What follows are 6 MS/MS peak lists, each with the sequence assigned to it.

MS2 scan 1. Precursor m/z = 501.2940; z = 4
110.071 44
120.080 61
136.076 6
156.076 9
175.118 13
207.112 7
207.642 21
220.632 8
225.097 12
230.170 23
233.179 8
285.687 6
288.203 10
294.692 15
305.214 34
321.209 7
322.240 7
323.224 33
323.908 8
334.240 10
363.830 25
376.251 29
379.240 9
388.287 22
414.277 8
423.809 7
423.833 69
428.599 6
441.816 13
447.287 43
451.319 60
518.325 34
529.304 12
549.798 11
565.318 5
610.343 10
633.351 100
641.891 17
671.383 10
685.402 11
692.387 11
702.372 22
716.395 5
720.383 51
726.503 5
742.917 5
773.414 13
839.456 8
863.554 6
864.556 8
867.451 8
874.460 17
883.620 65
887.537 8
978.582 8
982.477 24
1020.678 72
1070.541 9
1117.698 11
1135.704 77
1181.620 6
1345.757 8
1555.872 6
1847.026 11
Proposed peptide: (tmtpro)-AAADSFDHK(tmtpro)K(tmtpro)
Estimated probability: 0.99
Molecular formula: C71[13C]21H147N17[15N]6O25; Bond coverage: 9 of 9; Termini: one end was not made by the enzyme
Ions assigned:
  451.319 y1
  883.620 y2
  1020.678 y3
  1135.704 y4
  379.240 y4 3+
  641.891 y5 2+
  685.402 y6 2+
  742.917 y7 2+
  1555.872 y8
  376.251 b1
  447.287 b2
  518.325 b3
  633.351 b4
  720.383 b5
  867.451 b6
  982.477 b7
  1117.698 y4-H2O
  702.372 b5-H2O
  692.387 a5
  839.456 a6
  110.071 immonium H
  120.080 immonium F
  305.214 tag ion

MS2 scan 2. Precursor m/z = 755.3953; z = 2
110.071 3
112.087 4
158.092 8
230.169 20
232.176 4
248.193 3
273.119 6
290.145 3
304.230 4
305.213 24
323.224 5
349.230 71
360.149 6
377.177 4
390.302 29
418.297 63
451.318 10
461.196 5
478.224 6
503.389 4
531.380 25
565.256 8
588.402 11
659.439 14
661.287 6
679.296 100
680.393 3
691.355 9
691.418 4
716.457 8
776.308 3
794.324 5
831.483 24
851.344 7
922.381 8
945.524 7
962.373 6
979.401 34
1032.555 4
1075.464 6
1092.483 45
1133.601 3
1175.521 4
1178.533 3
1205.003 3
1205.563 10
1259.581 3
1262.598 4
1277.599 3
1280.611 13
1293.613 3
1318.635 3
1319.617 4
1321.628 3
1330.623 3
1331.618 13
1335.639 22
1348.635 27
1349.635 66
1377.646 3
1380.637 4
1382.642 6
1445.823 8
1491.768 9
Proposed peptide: (tmtpro)-LLGAGDNSTSDR
Estimated probability: 0.99
Molecular formula: C55[13C]7H105N17[15N]2O24; Bond coverage: 10 of 11; Termini: one end was not made by the enzyme
Ions assigned:
  290.145 y2
  377.177 y3
  478.224 y4
  565.256 y5
  679.296 y6
  794.324 y7
  851.344 y8
  922.381 y9
  979.401 y10
  1092.483 y11
  418.297 b1
  531.380 b2
  588.402 b3
  659.439 b4
  716.457 b5
  831.483 b6
  945.524 b7
  1032.555 b8
  1133.601 b9
  158.092 y1-NH3
  273.119 y2-NH3
  360.149 y3-NH3
  461.196 y4-NH3
  661.287 y6-H2O
  776.308 y7-H2O
  962.373 y10-NH3
  1075.464 y11-NH3
  1318.635 b11-NH3
  390.302 a1
  503.389 a2
  112.087 immonium R-NH3
  305.213 tag ion

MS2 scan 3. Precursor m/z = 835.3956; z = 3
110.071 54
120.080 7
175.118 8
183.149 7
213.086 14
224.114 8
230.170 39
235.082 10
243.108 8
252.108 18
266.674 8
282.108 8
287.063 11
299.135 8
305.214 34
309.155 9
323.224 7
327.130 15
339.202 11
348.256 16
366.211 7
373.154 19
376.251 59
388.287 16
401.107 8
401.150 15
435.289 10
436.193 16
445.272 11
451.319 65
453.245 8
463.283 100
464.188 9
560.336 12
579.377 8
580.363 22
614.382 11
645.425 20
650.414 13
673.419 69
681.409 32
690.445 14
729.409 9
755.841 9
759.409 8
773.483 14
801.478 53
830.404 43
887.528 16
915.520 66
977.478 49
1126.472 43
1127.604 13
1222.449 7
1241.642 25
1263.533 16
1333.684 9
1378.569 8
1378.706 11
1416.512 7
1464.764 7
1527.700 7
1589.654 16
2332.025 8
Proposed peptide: [+304.2071]-ASPLQNPDNHC[+45.9877]FC[+45.9877]TEK[+304.2071]
Estimated probability: 0.90
Ions assigned:
  451.319 y1
  580.363 y2
  681.409 y3
  830.404 y4
  977.478 y5
  1126.472 y6
  1263.533 y7
  1589.654 y10
  376.251 b1
  463.283 b2
  560.336 b3
  673.419 b4
  801.478 b5
  915.520 b6
  1127.604 b8
  1241.642 b9
  1378.706 b10
  1527.700 b11
  445.272 b2-H2O
  755.841 b11-NH3 2+
  348.256 a1
  435.289 a2
  645.425 a4
  773.483 a5
  887.528 a6
  213.086 internal PD
  224.114 internal NH-CO
  243.108 internal QN
  252.108 internal NH
  287.063 internal HC[+45.9877]
  327.130 internal NPD
  339.202 internal PLQ
  401.107 internal NHC[+45.9877]
  453.245 internal PLQN
  464.188 internal PDNH
  110.071 immonium H
  120.080 immonium F
  305.214 tag ion

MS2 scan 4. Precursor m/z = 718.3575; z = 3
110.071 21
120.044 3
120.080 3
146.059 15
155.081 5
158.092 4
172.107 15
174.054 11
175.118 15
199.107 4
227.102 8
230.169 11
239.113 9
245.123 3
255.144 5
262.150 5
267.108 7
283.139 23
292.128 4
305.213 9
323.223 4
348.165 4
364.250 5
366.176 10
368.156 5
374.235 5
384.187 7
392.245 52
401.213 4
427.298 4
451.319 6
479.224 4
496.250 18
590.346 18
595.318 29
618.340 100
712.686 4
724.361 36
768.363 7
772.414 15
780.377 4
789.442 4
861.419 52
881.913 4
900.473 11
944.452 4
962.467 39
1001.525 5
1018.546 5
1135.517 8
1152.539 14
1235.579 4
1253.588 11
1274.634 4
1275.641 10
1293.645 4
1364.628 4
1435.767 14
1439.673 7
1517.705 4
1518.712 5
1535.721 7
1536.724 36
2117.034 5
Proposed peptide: (tmtpro)-SPEPGQTW(kyn)THEVFSSR
Estimated probability: 0.90
Molecular formula: C88[13C]7H142N24[15N]2O31; Bond coverage: 12 of 15
Ions assigned:
  175.118 y1
  262.150 y2
  496.250 y4
  595.318 y5
  724.361 y6
  861.419 y7
  962.467 y8
  1152.539 y9
  1253.588 y10
  1535.721 y13
  768.363 y13 2+
  392.245 b1
  618.340 b3
  772.414 b5
  900.473 b6
  1001.525 b7
  158.092 y1-NH3
  245.123 y2-NH3
  479.224 y4-NH3
  944.452 y8-H2O
  1135.517 y9-NH3
  1235.579 y10-H2O
  1364.628 y11-NH3
  1517.705 y13-H2O
  1274.634 b9-H2O
  364.250 a1
  590.346 a3
  712.686 precursor-NH3 3+
  155.081 internal PG
  199.107 internal PE-CO
  227.102 internal PE
  239.113 internal TH
  267.108 internal HE
  283.139 internal PGQ
  292.128 internal TW(kyn)
  348.165 internal HEV-H2O
  366.176 internal HEV
  368.156 internal THE
  384.187 internal PGQT
  110.071 immonium H
  120.080 immonium F
  305.213 tag ion
  1518.712 y13-H2O M+1

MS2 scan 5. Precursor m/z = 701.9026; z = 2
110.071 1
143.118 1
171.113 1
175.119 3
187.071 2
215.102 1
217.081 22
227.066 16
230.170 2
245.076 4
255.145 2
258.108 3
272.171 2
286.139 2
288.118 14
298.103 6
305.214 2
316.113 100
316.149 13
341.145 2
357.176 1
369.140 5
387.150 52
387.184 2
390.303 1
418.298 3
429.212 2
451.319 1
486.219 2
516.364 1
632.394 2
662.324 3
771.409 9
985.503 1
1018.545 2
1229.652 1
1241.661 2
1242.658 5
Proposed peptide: (tmtpro)-LVDSGGANLPR
Estimated probability: 0.85
Runners-up: other [0.15]
Molecular formula: C54[13C]7H104N16[15N]2O19; Bond coverage: 5 of 10; Termini: one end was not made by the enzyme
Ions assigned:
  175.119 y1
  272.171 y2
  771.409 y8
  985.503 y10
  418.298 b1
  632.394 b3
  1018.545 b8
  255.145 y2-NH3
  390.303 a1
  305.214 tag ion

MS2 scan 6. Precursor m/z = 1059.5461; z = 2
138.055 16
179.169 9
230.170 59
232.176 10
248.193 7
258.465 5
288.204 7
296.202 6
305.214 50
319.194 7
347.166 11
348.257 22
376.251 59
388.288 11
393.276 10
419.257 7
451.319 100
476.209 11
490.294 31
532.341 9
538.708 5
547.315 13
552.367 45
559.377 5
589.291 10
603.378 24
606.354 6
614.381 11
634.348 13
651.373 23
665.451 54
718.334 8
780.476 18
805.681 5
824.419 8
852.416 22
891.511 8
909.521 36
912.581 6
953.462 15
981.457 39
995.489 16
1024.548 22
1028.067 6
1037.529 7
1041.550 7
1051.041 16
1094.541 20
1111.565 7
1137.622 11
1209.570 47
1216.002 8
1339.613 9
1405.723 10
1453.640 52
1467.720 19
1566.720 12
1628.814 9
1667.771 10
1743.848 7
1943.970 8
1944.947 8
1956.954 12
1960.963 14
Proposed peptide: (tmtpro)-ANGSW(diox)ELDEDLTK(tmtpro)
Estimated probability: 0.90
Molecular formula: C79[13C]14H146N18[15N]4O33; Bond coverage: 12 of 12
Ions assigned:
  451.319 y1
  552.367 y2
  665.451 y3
  780.476 y4
  909.521 y5
  1024.548 y6
  1137.622 y7
  376.251 b1
  490.294 b2
  547.315 b3
  634.348 b4
  852.416 b5
  981.457 b6
  1094.541 b7
  1209.570 b8
  1453.640 b10
  1566.720 b11
  1667.771 b12
  891.511 y5-H2O
  1467.720 y9-NH3
  348.257 a1
  606.354 a4
  824.419 a5
  953.462 a6
  1051.041 precursor-NH3 2+
  305.214 tag ion

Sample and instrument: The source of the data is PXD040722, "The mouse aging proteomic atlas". The sample comes from Mus musculus. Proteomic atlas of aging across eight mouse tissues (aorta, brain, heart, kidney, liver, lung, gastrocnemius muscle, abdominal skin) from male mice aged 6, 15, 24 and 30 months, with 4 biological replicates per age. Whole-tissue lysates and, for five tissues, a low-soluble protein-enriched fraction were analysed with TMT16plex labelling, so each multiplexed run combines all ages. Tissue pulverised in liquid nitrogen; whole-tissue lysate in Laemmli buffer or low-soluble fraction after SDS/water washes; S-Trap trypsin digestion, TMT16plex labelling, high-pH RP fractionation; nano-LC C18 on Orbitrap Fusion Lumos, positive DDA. Proteins were proteolysed with trypsin. The spectra were recorded on Orbitrap Fusion Lumos.